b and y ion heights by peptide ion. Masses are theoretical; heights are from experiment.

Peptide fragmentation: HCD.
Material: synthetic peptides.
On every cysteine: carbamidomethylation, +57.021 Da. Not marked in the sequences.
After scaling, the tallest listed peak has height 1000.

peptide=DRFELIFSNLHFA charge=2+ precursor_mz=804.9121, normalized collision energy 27
• 237.123 <29> <y2>
• 374.182 <235> <y3>
• 548.246 <29> <b4>
• 618.325 <88> <b10^2+>
• 661.330 <29> <b5>
• 686.854 <1000> <b11^2+>
• 688.341 <59> <y6>
• 747.399 <147> <y12^2+>
• 760.388 <559> <b12^2+>
• 774.414 <147> <b6>
• 835.410 <88> <y7>
• 921.483 <59> <b7>
• 1122.558 <88> <b9>
• 1235.642 <294> <b10>

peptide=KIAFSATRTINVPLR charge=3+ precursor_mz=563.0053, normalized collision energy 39
• 175.119 <350> <y1>
• 242.186 <40> <b2>
• 288.203 <10> <y2>
• 313.223 <20> <b3>
• 385.256 <150> <y3>
• 484.324 <40> <y4>
• 484.804 <20> <y8^2+>
• 535.327 <20> <y9^2+>
• 570.846 <40> <y10^2+>
• 598.367 <70> <y5>
• 602.346 <10> <b11^2+>
• 614.362 <150> <y11^2+>
• 687.896 <220> <y12^2+>
• 711.451 <50> <y6>
• 723.415 <1000> <y13^2+>
• 779.957 <380> <y14^2+>
• 812.499 <80> <y7>

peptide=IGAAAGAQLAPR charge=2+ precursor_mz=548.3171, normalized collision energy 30
• 171.113 <410> <b2>
• 175.119 <60> <y1>
• 242.150 <430> <b3>
• 272.172 <310> <y2>
• 313.187 <260> <b4>
• 343.209 <210> <y3>
• 384.224 <100> <b5>
• 427.746 <110> <y9^2+>
• 456.293 <180> <y4>
• 584.352 <240> <y5>
• 655.389 <200> <y6>
• 712.410 <1000> <y7>
• 783.447 <900> <y8>
• 854.484 <410> <y9>
• 925.521 <130> <y10>
• 982.543 <410> <y11>

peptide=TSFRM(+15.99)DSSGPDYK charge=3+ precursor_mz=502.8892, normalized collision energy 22
• 147.113 <20> <y1>
• 189.087 <250> <b2>
• 261.632 <30> <y4^2+>
• 290.142 <30> <y5^2+>
• 310.176 <350> <y2>
• 320.150 <20> <b5^2+>
• 333.658 <30> <y6^2+>
• 377.174 <20> <y7^2+>
• 377.663 <80> <b6^2+>
• 421.179 <170> <b7^2+>
• 464.695 <40> <b8^2+>
• 493.206 <30> <b9^2+>
• 522.256 <90> <y4>
• 579.277 <190> <y5>
• 586.256 <100> <y10^2+>
• 599.246 <230> <b11^2+>
• 659.790 <1000> <y11^2+>
• 666.309 <310> <y6>
• 703.306 <400> <y12^2+>
• 753.341 <60> <y7>
• 754.319 <40> <b6>
• 841.351 <40> <b7>
• 868.368 <20> <y8>
• 928.383 <30> <b8>
• 985.404 <20> <b9>

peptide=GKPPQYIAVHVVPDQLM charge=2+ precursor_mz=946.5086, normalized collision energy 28
• 150.058 <14> <y1>
• 186.124 <29> <b2>
• 263.142 <29> <y2>
• 283.176 <29> <b3>
• 391.201 <43> <y3>
• 506.228 <29> <y4>
• 595.838 <29> <b11^2+>
• 603.281 <671> <y5>
• 645.372 <43> <b12^2+>
• 702.349 <114> <y6>
• 751.412 <43> <b14^2+>
• 784.435 <29> <b7>
• 815.441 <129> <b15^2+>
• 853.950 <1000> <y15^2+>
• 855.472 <43> <b8>
• 871.983 <200> <b16^2+>
• 917.998 <57> <y16^2+>
• 938.476 <114> <y8>
• 954.541 <57> <b9>
• 1091.600 <43> <b10>
• 1108.582 <57> <y10>
• 1190.668 <129> <b11>
• 1289.736 <471> <b12>
• 1609.841 <43> <y14>

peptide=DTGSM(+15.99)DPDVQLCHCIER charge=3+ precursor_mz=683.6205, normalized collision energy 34
• 175.119 <180> <y1>
• 217.082 <140> <b2>
• 304.162 <80> <y2>
• 357.671 <60> <y5^2+>
• 361.135 <30> <b4>
• 417.246 <50> <y3>
• 437.687 <30> <y6^2+>
• 494.229 <60> <y7^2+>
• 558.258 <60> <y8^2+>
• 577.276 <210> <y4>
• 607.792 <260> <y9^2+>
• 665.306 <110> <y10^2+>
• 713.832 <1000> <y11^2+>
• 714.335 <570> <y5>
• 771.345 <160> <y12^2+>
• 844.863 <30> <y13^2+>
• 874.366 <500> <y6>
• 916.890 <40> <y15^2+>
• 987.450 <410> <y7>
• 1115.508 <360> <y8>
• 1214.577 <120> <y9>
• 1329.604 <70> <y10>
• 1426.657 <100> <y11>
• 1541.683 <10> <y12>

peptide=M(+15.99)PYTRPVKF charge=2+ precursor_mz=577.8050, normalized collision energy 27
• 166.086 <370> <y1>
• 245.095 <210> <b2>
• 294.181 <290> <y2>
• 408.159 <250> <b3>
• 431.218 <40> <b7^2+>
• 455.761 <220> <y7^2+>
• 490.302 <120> <y4>
• 495.266 <1000> <b8^2+>
• 504.287 <720> <y8^2+>
• 509.206 <30> <b4>
• 646.404 <140> <y5>
• 665.308 <130> <b5>
• 747.451 <510> <y6>
• 861.429 <310> <b7>
• 910.515 <530> <y7>
• 989.524 <90> <b8>
• 1007.567 <510> <y8>

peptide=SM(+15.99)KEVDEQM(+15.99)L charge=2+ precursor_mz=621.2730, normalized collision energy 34
• 132.102 <299> <y1>
• 235.075 <546> <b2>
• 279.137 <1000> <y2>
• 353.657 <113> <b6^2+>
• 363.170 <165> <b3>
• 407.196 <113> <y3>
• 418.179 <227> <b7^2+>
• 482.208 <278> <b8^2+>
• 492.212 <546> <b4>
• 591.281 <412> <b5>
• 706.308 <351> <b6>
• 835.350 <247> <b7>
• 963.409 <258> <b8>
• 1007.471 <155> <y8>

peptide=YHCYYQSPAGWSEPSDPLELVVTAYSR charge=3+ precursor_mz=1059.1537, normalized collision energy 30
• 175.119 <70> <y1>
• 262.151 <40> <y2>
• 301.130 <150> <b2>
• 425.214 <50> <y3>
• 461.160 <140> <b3>
• 496.251 <170> <y4>
• 597.299 <400> <y5>
• 624.224 <150> <b4>
• 624.353 <40> <y11^2+>
• 696.367 <640> <y6>
• 773.909 <310> <y14^2+>
• 787.287 <210> <b5>
• 795.436 <530> <y7>
• 908.520 <500> <y8>
• 915.345 <320> <b6>
• 1002.377 <400> <b7>
• 1037.563 <380> <y9>
• 1150.647 <130> <y10>
• 1170.467 <160> <b9>
• 1227.489 <220> <b10>
• 1247.699 <1000> <y11>
• 1362.726 <100> <y12>
• 1413.568 <120> <b11>
• 1449.758 <120> <y13>
• 1546.811 <660> <y14>
• 1629.643 <60> <b13>
• 1675.854 <50> <y15>

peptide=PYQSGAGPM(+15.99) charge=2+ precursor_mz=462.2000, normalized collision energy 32
• 166.053 <470> <y1>
• 261.123 <160> <b2>
• 263.106 <1000> <y2>
• 320.127 <450> <y3>
• 389.182 <250> <b3>
• 391.165 <50> <y4>
• 476.214 <70> <b4>
• 533.235 <70> <b5>
• 604.273 <50> <b6>
• 661.294 <90> <b7>

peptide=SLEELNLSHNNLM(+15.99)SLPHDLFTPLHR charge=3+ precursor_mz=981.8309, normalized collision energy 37
• 175.119 <430> <y1>
• 201.123 <610> <b2>
• 312.178 <80> <y2>
• 330.166 <310> <b3>
• 425.262 <20> <y3>
• 459.209 <340> <b4>
• 522.315 <440> <y4>
• 568.304 <190> <y9^2+>
• 572.293 <90> <b5>
• 616.830 <180> <y10^2+>
• 623.362 <250> <y5>
• 626.302 <60> <b11^2+>
• 686.336 <40> <b6>
• 770.431 <350> <y6>
• 799.420 <40> <b7>
• 883.515 <600> <y7>
• 998.542 <590> <y8>
• 1023.511 <30> <b9>
• 1029.521 <30> <y17^2+>
• 1073.036 <20> <y18^2+>
• 1129.579 <30> <y19^2+>
• 1135.601 <240> <y9>
• 1137.553 <60> <b10>
• 1186.600 <30> <y20^2+>
• 1232.653 <1000> <y10>
• 1251.596 <110> <b11>
• 1345.738 <70> <y11>
• 1364.680 <50> <b12>
• 1579.805 <40> <y13>